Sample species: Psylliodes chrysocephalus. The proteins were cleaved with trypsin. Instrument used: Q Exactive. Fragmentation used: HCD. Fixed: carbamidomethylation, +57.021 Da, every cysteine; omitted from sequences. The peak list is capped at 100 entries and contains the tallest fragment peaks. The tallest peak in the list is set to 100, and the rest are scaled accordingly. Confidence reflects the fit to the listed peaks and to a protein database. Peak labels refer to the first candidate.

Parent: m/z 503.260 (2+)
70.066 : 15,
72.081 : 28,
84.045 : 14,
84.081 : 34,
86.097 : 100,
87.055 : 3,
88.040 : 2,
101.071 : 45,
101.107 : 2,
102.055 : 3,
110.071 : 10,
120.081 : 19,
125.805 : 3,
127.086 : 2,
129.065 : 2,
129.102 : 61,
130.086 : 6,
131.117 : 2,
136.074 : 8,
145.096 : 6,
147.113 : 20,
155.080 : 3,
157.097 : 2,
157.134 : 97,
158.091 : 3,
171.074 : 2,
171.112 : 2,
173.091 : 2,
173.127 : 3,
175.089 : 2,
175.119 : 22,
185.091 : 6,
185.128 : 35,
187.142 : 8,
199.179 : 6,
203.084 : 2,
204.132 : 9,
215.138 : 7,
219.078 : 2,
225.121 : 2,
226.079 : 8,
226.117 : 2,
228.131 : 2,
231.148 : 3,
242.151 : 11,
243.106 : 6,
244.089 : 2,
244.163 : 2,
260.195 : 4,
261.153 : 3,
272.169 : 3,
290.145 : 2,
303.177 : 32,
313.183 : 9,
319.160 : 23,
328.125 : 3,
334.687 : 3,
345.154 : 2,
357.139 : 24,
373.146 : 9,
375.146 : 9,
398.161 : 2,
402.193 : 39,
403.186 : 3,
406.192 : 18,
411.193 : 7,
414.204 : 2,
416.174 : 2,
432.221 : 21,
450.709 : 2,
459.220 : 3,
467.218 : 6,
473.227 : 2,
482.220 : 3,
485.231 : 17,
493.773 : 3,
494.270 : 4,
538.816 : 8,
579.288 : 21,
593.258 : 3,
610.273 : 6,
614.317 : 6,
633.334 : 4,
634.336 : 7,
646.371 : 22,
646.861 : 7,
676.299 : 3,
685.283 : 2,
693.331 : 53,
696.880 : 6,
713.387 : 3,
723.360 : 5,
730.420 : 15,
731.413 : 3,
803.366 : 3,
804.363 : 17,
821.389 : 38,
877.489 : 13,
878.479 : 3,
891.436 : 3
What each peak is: 175.119 y1, 303.177 y3, 432.221 y4, 579.288 y5, 290.145 y5^2+, 693.331 y6, 821.389 y7, 185.128 b2, 313.183 b3, 158.091 y1-NH3, 676.299 y6-NH3, 804.363 y7-NH3, 402.193 y7-H2O^2+, 157.134 a2, 129.065 internal GA, 242.151 internal LQ, 243.106 internal QN, 84.045 Imm-E-H2O, 86.097 Imm-L/I, 87.055 Imm-N, 101.071 Imm-Q, 102.055 Imm-E, 120.081 Imm-F
Sequence: ALQNFEGAR
How sure: 0.99
PTMs: none; Calculated monoisotopic mass: 1004.5039 Da; Intensity explained: 52%; Cleavages seen: 6 of 8; Protein match: Pyrroline-5-carboxylate reductase (PSYICH_LOCUS9884, A0A9P0GHM4); Position in protein: 140-148; Species: Psylliodes chrysocephalus; Neutral mass: 1004.505 Da; Residues whose order the peaks leave open: A1-L2, G7-A8